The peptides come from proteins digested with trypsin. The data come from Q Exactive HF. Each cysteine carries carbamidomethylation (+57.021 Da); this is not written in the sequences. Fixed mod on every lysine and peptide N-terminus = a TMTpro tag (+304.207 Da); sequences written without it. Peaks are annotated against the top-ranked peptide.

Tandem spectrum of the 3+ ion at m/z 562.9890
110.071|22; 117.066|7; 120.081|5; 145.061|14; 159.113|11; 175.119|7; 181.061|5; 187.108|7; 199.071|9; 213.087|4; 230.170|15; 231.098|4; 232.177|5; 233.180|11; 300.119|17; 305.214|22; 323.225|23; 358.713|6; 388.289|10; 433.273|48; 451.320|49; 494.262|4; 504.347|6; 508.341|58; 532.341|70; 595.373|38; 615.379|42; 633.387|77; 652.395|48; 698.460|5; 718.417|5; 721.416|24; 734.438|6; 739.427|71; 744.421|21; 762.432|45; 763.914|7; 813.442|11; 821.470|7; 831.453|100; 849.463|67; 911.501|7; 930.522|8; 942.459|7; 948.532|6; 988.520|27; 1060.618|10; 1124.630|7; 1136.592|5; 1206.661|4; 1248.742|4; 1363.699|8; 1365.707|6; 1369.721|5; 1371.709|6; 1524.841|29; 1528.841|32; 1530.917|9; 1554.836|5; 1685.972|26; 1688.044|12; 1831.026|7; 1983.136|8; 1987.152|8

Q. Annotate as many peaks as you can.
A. y1 +K 451.320, y2 +G 508.341, y3 +S 595.373, y4 +G 652.395, y5 +S 739.427, b1 +Q 433.273, b2 +V 532.341, b3 +T 633.387, b4 +E 762.432, b5 +S 849.463, b6 +V 948.532, y5-H2O 721.416, y6-NH3 821.470, b3-H2O 615.379, b4-H2O 744.421, b5-H2O 831.453, b6-H2O 930.522, a2 504.347, a4 734.438, internal SG-CO 117.066, internal SG 145.061, internal SV-CO 159.113, internal SV 187.108, internal TE-H2O 213.087, internal TE 231.098, cleaved tag 305.214

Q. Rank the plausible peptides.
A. QVTESVSGSGK (99%)

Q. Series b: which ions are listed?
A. b1, b2, b3, b4, b5 and b6.